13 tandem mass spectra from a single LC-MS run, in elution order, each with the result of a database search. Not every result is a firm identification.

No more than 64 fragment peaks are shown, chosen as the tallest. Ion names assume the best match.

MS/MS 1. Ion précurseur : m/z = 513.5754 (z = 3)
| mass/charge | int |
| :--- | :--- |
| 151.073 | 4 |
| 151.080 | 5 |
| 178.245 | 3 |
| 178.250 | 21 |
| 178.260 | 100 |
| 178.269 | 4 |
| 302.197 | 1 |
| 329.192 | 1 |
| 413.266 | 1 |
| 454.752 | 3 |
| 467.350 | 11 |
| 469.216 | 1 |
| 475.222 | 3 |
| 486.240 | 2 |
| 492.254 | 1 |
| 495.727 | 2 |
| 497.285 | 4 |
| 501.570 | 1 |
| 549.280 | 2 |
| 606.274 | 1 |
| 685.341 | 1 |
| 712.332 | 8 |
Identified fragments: 329.192 y3; 492.254 y4; 549.280 y5; 606.274 y12^2; 486.240 b5; 685.341 b7; 495.727 b10^2; 712.332 b14^2; 475.222 y4-NH3; 469.216 b5-NH3
Rank 1: NRGASQAGM[Oxidation]TGYGRP
Confidence: 0.90

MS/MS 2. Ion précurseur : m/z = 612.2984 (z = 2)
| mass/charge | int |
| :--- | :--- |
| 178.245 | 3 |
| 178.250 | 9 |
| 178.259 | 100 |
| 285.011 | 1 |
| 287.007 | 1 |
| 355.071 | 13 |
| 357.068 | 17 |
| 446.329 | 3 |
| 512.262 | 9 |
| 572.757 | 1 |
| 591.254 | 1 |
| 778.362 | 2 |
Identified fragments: none
Rank 1: no reliable match

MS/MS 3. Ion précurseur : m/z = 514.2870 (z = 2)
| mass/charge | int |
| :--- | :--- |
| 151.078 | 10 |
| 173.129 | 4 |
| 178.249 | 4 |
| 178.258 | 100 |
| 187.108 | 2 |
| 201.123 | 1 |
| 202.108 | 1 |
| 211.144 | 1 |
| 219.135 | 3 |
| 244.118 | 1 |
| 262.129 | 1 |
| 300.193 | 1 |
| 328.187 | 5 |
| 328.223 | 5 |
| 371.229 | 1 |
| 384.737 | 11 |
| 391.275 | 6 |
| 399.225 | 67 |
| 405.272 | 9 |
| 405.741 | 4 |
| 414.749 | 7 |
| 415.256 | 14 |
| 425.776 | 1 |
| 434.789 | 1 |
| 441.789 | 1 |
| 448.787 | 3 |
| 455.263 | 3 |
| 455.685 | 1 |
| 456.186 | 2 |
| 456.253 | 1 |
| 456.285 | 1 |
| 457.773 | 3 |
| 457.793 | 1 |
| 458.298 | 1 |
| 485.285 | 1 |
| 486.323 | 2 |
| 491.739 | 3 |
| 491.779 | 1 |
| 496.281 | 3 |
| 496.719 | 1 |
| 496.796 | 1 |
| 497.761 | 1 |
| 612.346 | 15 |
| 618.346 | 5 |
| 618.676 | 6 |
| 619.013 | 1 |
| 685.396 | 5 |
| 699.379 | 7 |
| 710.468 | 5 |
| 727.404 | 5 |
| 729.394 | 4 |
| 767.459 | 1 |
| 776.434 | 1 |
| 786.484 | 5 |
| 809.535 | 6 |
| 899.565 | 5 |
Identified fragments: none
Rank 1: no peptide assigned

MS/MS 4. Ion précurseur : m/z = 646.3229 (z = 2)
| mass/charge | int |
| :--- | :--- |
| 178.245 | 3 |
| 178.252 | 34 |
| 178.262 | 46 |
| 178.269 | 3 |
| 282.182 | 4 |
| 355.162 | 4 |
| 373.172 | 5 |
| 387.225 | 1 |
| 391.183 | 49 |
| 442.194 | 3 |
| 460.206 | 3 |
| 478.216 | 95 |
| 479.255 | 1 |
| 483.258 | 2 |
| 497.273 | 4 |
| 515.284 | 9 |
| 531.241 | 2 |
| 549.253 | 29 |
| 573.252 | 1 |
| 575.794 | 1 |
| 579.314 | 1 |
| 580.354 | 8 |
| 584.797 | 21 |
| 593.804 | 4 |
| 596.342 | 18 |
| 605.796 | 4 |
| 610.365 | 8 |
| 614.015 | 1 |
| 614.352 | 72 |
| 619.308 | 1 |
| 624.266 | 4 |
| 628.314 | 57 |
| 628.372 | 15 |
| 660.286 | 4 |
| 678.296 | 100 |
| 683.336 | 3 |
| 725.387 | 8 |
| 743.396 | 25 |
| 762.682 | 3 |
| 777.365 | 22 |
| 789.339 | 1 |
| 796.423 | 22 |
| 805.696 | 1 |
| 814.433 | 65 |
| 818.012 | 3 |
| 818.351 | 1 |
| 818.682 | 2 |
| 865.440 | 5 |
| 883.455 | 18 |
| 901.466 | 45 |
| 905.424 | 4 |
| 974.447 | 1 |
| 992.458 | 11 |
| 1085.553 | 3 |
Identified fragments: 391.183 y4; 478.216 y5; 549.253 y6; 678.296 y7; 777.365 y8; 905.424 y9; 992.458 y10; 387.225 b4; 515.284 b5; 614.352 b6; 743.396 b7; 814.433 b8; 901.466 b9; 1085.553 b11; 373.172 y4-H2O; 460.206 y5-H2O; 531.241 y6-H2O; 660.286 y7-H2O; 974.447 y10-H2O; 282.182 b3-H2O; 497.273 b5-H2O; 596.342 b6-H2O; 725.387 b7-H2O; 796.423 b8-H2O; 883.455 b9-H2O
Rank 1: ISVSQVEASPSTS
Confidence: 0.99

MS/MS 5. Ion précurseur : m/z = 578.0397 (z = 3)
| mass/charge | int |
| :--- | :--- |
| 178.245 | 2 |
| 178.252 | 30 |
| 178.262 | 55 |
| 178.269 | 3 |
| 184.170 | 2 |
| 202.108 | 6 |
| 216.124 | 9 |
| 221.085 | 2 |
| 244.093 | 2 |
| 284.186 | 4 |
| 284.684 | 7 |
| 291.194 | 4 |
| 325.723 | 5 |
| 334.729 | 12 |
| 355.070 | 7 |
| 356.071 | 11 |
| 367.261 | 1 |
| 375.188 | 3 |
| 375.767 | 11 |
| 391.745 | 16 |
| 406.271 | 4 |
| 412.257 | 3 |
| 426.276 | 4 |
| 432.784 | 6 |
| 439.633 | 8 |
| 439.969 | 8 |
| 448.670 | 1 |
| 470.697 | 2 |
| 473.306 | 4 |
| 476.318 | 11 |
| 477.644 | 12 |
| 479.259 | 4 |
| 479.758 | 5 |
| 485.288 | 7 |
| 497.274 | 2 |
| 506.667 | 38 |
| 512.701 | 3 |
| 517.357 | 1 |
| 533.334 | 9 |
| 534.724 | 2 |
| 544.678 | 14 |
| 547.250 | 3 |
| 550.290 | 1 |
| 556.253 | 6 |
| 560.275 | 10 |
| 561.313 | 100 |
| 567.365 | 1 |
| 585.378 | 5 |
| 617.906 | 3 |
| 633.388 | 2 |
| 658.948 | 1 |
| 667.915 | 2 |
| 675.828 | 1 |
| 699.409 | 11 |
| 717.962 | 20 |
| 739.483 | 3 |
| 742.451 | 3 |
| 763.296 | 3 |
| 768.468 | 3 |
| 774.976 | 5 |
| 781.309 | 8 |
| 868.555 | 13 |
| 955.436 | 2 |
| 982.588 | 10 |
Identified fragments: 868.555 y9; 717.962 y14^2; 325.723 b6^2; 432.784 b8^2; 567.365 b11^2; 617.906 b12^2; 476.318 b5-H2O
Rank 1: LLAPVRLTGLVTVLGPL
Confidence: 0.30
Could also be: anything else 0.70

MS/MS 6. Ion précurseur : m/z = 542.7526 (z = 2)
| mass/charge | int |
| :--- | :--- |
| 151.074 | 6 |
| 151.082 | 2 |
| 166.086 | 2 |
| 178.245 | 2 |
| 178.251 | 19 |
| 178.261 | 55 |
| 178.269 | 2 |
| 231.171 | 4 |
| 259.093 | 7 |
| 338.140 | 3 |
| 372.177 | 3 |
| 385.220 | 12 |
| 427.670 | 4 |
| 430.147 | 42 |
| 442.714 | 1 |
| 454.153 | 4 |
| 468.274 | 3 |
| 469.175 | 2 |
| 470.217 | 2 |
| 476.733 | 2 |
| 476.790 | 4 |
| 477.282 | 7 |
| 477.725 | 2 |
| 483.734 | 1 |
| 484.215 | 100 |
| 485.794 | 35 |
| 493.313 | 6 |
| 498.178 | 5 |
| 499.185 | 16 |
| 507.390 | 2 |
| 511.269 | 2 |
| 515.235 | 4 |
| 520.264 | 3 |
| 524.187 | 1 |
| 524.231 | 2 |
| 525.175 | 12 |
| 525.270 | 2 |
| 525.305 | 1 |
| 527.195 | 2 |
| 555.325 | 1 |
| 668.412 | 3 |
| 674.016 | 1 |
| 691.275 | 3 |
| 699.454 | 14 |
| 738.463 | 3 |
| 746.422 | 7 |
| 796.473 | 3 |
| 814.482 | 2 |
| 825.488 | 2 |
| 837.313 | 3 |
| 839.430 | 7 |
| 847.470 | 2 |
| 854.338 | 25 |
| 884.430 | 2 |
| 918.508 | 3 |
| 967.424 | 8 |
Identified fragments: none
Rank 1: no reliable match

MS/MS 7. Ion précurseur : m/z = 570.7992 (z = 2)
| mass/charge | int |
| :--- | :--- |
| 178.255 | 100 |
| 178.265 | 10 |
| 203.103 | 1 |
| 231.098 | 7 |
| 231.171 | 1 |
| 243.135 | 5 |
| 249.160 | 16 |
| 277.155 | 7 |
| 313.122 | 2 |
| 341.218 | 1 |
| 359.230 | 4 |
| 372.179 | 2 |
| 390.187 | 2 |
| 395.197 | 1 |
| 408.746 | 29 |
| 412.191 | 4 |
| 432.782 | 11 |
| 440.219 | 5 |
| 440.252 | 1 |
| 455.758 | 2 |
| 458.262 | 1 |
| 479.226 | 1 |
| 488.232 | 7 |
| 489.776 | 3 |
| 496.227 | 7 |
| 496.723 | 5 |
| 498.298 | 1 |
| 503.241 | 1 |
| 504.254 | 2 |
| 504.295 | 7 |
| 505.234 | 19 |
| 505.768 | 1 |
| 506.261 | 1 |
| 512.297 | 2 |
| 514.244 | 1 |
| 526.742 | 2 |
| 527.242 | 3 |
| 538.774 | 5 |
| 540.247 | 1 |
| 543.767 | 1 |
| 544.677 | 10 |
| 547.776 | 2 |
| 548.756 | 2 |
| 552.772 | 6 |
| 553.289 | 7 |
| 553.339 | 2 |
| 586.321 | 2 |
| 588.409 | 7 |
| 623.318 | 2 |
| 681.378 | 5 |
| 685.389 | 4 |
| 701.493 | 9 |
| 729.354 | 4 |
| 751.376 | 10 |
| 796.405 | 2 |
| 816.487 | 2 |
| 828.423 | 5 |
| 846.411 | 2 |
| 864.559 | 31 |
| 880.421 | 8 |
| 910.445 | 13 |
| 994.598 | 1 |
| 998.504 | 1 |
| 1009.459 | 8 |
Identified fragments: 231.171 y2; 359.230 y3; 277.155 b2; 341.218 y3-H2O; 249.160 a2
Rank 1: YLLDNYQVL
Confidence: 0.70
Could also be: anything else 0.30
Another precursor seems to contribute: TENDIRVM[Oxidation]F, charge 2, m/z 570.77; its peaks: 231.098 b2; 313.122 y2; 412.191 y3; 681.378 y5; 729.354 b6; 796.405 y6; 828.423 b7; 910.445 y7

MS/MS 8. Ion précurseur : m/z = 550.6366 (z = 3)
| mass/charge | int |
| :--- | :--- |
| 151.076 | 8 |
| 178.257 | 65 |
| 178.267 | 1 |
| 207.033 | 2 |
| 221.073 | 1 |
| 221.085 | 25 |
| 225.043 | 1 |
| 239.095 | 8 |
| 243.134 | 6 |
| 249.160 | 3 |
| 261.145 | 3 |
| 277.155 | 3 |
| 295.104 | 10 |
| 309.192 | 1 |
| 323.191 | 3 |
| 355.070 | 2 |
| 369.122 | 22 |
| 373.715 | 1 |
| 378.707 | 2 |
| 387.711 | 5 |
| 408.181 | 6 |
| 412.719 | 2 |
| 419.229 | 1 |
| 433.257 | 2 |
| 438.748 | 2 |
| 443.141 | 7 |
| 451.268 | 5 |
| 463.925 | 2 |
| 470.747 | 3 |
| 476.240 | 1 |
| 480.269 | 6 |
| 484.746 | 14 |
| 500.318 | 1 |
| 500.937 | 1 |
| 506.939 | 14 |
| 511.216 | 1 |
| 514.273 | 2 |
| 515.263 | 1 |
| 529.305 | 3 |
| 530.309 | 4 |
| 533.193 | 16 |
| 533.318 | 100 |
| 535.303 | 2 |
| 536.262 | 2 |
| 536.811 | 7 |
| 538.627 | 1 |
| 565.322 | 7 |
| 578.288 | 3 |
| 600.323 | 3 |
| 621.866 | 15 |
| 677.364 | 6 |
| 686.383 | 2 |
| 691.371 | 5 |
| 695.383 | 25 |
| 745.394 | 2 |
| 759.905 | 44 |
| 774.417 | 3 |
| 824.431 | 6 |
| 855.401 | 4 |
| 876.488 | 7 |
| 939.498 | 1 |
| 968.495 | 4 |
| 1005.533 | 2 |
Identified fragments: 261.145 y2; 408.181 y3; 578.288 y5; 691.371 y6; 876.488 y8; 438.748 y8^2; 1005.533 y9; 600.323 y11^2; 451.268 b4; 323.191 b6^2; 774.417 b7; 387.711 b7^2; 480.269 b9^2; 536.811 b10^2; 565.322 b11^2; 621.866 b12^2; 695.383 b13^2; 759.905 b14^2; 243.134 y2-H2O; 433.257 b4-H2O; 530.309 b5-H2O; 378.707 b7-H2O^2; 686.383 b13-H2O^2; 529.305 parent-CH4SO^3
Rank 1: IHSLPPEGKLGIM[Oxidation]EL
Confidence: 0.98

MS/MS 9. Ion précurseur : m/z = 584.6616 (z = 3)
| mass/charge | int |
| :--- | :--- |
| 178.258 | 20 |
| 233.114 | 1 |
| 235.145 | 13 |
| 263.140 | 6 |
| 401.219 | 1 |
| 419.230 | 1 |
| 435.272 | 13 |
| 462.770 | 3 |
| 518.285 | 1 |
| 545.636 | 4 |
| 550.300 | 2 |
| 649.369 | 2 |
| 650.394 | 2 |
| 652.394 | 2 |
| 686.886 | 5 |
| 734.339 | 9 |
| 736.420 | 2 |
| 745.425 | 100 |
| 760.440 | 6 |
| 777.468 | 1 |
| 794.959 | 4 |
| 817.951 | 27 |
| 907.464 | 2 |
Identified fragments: 233.114 y2; 652.394 y12^2; 745.425 y14^2; 794.959 y15^2; 263.140 b2; 650.394 b12^2; 760.440 b14^2; 817.951 b15^2; 736.420 y14-H2O^2; 235.145 a2
Rank 1: YVGEIIGKRGIIGYDV
Confidence: 0.90
Another precursor seems to contribute: DEFKVDIRF, charge 2, m/z 584.80; its peaks: 435.272 y3; 550.300 y4; 649.369 y5; 734.339 b6; 777.468 y6

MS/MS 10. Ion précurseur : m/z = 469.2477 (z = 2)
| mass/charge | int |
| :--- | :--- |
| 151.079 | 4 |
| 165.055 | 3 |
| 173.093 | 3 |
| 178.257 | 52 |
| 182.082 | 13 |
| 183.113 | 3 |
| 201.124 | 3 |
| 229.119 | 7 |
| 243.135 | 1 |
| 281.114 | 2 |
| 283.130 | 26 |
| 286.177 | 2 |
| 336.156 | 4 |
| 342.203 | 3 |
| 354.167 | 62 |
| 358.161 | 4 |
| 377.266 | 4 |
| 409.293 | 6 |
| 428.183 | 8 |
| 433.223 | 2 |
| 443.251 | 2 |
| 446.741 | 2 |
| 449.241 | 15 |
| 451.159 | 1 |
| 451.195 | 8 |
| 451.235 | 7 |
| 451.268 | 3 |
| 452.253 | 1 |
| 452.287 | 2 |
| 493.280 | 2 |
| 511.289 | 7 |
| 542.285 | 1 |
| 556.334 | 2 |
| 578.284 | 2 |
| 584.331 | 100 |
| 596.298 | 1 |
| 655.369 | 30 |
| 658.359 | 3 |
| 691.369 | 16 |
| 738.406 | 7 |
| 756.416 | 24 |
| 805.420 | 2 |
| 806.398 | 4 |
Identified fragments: 182.082 y1; 283.130 y2; 354.167 y3; 596.298 y5; 229.119 b2; 342.203 b3; 584.331 b5; 655.369 b6; 756.416 b7; 336.156 y3-H2O; 449.241 y4-H2O; 578.284 y5-H2O; 691.369 y6-H2O; 806.398 y7-H2O; 738.406 b7-H2O; 201.124 a2; 556.334 a5; 173.093 int. AT; 243.135 int. IE; 286.177 int. IAT; 358.161 int. DIE
Rank 1: LDIEIATY
Confidence: 0.75
Could also be: LDLEIATY 0.10; anything else 0.15
Mass alone cannot separate the I and L versions.

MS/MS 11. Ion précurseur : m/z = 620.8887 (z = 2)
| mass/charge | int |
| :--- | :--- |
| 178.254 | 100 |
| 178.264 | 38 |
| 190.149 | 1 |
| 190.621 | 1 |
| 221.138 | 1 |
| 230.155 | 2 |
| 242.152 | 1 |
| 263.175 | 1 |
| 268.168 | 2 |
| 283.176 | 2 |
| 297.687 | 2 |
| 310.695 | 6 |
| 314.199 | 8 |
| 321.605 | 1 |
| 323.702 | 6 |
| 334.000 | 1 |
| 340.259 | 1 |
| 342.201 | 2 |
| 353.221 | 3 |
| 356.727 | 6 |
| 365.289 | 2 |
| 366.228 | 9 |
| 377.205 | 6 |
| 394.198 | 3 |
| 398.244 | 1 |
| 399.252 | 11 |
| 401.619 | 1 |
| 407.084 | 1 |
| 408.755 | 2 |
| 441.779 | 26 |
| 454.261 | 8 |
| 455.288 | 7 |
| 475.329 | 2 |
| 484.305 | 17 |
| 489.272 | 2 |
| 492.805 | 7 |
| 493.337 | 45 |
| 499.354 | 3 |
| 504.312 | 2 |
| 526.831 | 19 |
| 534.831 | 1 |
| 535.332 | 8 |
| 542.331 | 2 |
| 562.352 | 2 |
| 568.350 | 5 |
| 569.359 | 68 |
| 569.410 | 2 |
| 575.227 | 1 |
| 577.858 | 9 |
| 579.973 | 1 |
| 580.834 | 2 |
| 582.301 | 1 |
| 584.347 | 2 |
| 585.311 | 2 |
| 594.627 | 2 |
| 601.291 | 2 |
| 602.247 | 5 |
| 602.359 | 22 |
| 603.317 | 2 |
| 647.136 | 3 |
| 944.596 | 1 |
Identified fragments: none
Rank 1: no peptide assigned

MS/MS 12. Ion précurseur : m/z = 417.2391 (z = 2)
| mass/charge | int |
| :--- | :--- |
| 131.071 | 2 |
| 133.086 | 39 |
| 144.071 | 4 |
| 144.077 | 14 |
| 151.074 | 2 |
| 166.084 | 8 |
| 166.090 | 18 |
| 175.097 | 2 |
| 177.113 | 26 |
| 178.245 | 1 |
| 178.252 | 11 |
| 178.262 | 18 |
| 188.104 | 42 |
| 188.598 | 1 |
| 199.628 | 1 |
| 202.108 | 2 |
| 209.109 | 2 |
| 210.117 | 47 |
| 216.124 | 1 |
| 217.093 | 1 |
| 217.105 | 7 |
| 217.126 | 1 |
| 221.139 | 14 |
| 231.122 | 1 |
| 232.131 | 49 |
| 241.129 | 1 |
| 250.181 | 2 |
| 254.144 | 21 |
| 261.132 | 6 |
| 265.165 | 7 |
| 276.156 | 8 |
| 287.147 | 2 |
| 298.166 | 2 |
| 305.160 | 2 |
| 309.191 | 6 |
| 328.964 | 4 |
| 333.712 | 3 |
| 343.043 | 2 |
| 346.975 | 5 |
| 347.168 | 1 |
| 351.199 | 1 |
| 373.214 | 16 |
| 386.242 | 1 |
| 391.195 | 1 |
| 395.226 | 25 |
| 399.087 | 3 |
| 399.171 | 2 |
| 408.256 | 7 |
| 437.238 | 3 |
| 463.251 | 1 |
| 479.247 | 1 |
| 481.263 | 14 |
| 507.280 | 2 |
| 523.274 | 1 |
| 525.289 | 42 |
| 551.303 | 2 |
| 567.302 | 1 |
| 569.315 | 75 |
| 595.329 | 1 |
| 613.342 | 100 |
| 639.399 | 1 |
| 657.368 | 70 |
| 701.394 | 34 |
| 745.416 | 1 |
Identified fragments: none
Rank 1: no peptide assigned

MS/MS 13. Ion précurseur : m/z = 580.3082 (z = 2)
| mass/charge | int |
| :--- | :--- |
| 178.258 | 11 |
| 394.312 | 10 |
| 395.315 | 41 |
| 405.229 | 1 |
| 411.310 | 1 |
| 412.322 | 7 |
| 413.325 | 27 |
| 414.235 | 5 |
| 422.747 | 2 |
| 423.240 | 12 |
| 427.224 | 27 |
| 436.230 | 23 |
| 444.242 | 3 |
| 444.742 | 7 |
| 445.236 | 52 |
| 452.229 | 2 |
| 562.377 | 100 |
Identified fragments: none
Rank 1: not identified

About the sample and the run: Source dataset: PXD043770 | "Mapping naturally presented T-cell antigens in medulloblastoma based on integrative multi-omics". Biological source: Homo sapiens. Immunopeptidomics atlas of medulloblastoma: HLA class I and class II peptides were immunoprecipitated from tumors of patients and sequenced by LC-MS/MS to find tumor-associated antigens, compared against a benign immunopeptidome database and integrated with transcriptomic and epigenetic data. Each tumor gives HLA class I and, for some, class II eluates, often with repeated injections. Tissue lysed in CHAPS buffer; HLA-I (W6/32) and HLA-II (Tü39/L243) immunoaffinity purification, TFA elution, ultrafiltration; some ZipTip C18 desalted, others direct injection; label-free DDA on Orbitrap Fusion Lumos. Recorded for this sample: material: brain tumor tissue; clinical group: medulloblastoma; extract: HLA class I immunoprecipitation (W6/32). The workflow contained no protease digestion step. The instrument in this experiment was Orbitrap Fusion Lumos; ions were fragmented by CID.